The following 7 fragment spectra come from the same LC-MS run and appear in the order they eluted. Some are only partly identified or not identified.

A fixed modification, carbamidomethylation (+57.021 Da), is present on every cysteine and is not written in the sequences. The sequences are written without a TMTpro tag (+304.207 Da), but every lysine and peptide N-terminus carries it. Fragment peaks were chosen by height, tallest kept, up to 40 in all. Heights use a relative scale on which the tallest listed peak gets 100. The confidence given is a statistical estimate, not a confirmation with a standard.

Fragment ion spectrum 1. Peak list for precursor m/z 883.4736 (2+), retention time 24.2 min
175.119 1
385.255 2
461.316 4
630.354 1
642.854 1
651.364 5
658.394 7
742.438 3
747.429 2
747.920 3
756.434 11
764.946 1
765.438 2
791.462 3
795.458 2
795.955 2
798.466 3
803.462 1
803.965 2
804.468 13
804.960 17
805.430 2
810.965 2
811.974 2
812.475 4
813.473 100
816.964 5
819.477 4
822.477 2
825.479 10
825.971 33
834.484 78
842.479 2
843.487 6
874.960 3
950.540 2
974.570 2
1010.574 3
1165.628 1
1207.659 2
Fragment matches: 175.12: y(1)+ | 385.26: y(3)+ | 1010.57: y(9)+ | 461.32: b(1)+ | 1207.66: y(11)-H3PO4+ | 658.39: b(3)-H3PO4+ | 842.48: b(5)-H3PO4+ | 747.43: b(11)-H3PO4++ | 834.48: parent-H3PO4++ | 874.96: parent-NH3++
Best candidate: RQS[Phospho]PSPSTRPIR (more likely than not) or RQSPS[Phospho]PSTRPIR (less likely)

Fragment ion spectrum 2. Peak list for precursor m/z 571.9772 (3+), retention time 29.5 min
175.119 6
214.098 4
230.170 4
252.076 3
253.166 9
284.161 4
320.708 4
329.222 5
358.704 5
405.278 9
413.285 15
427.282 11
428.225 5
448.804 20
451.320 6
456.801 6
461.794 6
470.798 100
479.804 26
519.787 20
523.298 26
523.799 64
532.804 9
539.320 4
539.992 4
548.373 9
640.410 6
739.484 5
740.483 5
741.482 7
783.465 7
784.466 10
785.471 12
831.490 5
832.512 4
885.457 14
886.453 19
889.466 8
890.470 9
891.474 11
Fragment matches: 451.32: y(1)+ | 831.49: y(5)+ | 785.47: b(5)-H3PO4+ | 539.32: parent-H3PO4+++
Best candidate: SRS[Phospho]PAPPADK (about even) or S[Phospho]RSPAPPADK (less likely)

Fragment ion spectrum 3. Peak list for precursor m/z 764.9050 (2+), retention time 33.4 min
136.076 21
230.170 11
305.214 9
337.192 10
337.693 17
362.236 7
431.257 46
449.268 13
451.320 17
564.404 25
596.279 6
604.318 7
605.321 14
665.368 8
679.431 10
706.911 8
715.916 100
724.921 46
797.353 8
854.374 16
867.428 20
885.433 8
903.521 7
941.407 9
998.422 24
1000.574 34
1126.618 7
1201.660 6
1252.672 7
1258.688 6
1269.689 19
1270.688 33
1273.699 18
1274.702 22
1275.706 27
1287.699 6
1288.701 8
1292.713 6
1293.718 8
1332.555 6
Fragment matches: 451.32: y(1)+ | 564.40: y(2)+ | 679.43: y(3)+ | 903.52: y(5)+ | 1000.57: y(6)+ | 362.24: b(1)+ | 431.26: b(2)-H3PO4+ | 665.37: b(4)-H3PO4+ | 867.43: b(6)-H3PO4+ | 715.92: parent-H3PO4++ | 305.21: whole tag
Best candidate: GS[Phospho]PHSDLK (almost certain)

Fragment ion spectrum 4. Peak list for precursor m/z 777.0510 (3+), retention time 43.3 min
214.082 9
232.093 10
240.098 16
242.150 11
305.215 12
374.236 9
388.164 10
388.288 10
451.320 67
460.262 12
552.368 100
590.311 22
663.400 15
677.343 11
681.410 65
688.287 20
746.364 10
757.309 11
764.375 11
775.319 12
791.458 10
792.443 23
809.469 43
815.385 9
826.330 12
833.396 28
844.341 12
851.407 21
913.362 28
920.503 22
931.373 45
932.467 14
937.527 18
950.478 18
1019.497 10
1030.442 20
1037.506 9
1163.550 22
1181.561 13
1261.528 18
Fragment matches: 451.32: y(1)+ | 552.37: y(2)+ | 681.41: y(3)+ | 809.47: y(4)+ | 937.53: y(5)+ | 688.29: b(3)+ | 775.32: b(4)+ | 663.40: y(3)-H2O+ | 791.46: y(4)-H2O+ | 792.44: y(4)-NH3+ | 920.50: y(5)-NH3+ | 460.26: y(5)-H2O++ | 590.31: b(3)-H3PO4+ | 677.34: b(4)-H3PO4+ | 757.31: b(4)-H2O+ | 764.38: b(5)-H3PO4+ | 844.34: b(5)-H2O+ | 851.41: b(6)-H3PO4+ | 931.37: b(6)-H2O+ | 950.48: b(7)-H3PO4+ | 1030.44: b(7)-H2O+ | 1037.51: b(8)-H3PO4+ | 1181.56: b(10)-H3PO4+ | 1261.53: b(10)-H2O+ | 214.08: SGS-H2O internal | 232.09: SGS internal | 242.15: LQ internal | 305.22: whole tag
Best candidate: S[Phospho]TDSSSVSGSLQQETK (more likely than not) or ST[Phospho]DSSSVSGSLQQETK (less likely)

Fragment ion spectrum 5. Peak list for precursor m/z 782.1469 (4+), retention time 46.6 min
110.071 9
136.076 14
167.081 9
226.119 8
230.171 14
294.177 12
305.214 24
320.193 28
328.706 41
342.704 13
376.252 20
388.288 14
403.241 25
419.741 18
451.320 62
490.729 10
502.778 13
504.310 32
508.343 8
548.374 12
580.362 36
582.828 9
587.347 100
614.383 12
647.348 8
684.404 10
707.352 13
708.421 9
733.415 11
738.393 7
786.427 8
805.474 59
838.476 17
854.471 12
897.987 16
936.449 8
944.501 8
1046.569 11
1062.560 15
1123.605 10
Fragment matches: 451.32: y(1)+ | 580.36: y(2)+ | 708.42: y(3)+ | 805.47: y(4)+ | 403.24: y(4)++ | 1062.56: y(6)+ | 376.25: b(1)+ | 504.31: b(2)+ | 936.45: b(6)+ | 854.47: y(10)-H3PO4++ | 897.99: y(11)-H3PO4++ | 1046.57: y(14)-H3PO4++ | 1123.61: y(16)-H3PO4++ | 587.35: b(3)-H3PO4+ | 684.40: b(4)-H3PO4+ | 838.48: b(6)-H3PO4+ | 226.12: PQ internal | 305.21: whole tag
Best candidate: AQT[Phospho]PPGPSLSGSKS[Phospho]PCPQEK (more likely than not) or AQT[Phospho]PPGPSLSGS[Phospho]KSPCPQEK (less likely)

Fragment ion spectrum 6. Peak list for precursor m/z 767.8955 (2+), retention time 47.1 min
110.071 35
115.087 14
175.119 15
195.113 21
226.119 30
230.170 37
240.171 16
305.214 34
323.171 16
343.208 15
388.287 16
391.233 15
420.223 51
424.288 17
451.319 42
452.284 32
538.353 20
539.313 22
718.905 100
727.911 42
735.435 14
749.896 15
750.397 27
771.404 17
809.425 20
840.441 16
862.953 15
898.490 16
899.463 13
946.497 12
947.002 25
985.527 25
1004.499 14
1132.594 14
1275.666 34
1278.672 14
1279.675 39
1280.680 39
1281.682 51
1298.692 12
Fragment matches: 451.32: y(1)+ | 538.35: y(2)+ | 452.28: b(1)+ | 539.31: b(2)+ | 735.44: y(4)-H3PO4+ | 898.49: y(5)-H3PO4+ | 985.53: y(6)-H3PO4+ | 771.40: b(4)-H3PO4+ | 899.46: b(5)-H3PO4+ | 424.29: a(1)+ | 718.91: parent-H3PO4++ | 305.21: whole tag
Best candidate: FSYS[Phospho]QSK (almost certain)

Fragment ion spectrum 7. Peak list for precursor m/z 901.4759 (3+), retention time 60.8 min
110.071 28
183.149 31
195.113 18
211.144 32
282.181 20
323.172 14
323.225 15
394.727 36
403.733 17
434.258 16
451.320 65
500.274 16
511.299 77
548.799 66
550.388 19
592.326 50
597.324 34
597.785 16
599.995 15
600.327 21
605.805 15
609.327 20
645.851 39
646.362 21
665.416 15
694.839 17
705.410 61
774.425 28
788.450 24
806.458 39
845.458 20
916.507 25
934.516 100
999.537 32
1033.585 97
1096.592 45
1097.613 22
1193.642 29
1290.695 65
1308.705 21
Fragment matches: 511.30: y(5)+ | 597.79: y(12)++ | 694.84: y(14)++ | 434.26: b(1)+ | 592.33: b(3)+ | 705.41: b(4)+ | 806.46: b(5)+ | 934.52: b(6)+ | 1033.59: b(7)+ | 774.43: y(8)-H3PO4+ | 845.46: y(9)-H3PO4+ | 999.54: y(11)-H3PO4+ | 500.27: y(11)-H3PO4++ | 1096.59: y(12)-H3PO4+ | 548.80: y(12)-H3PO4++ | 1193.64: y(13)-H3PO4+ | 597.32: y(13)-H3PO4++ | 1290.70: y(14)-H3PO4+ | 645.85: y(14)-H3PO4++ | 788.45: b(5)-H2O+ | 916.51: b(6)-H2O+ | 183.15: PL-CO internal | 195.11: PP internal | 211.14: PL internal | 282.18: PLA internal | 323.17: PPGA internal
Best candidate: EGTLTQVPLAPPPPGAPPS[Phospho]PAPAR (almost certain)

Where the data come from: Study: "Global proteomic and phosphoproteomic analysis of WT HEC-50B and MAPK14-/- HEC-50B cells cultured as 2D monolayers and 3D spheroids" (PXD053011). The sample is from Homo sapiens. Sample details: strain: HEC-50B; material: cells; time: 12 days culture; extract: phosphopeptides (Fe-NTA enrichment); mixed conditions: wild type and MAPK14 knockout, 2D monolayer and 3D spheroid; fraction: 2. Digestion: trypsin. Spectra were recorded on Orbitrap Exploris 480 using HCD fragmentation.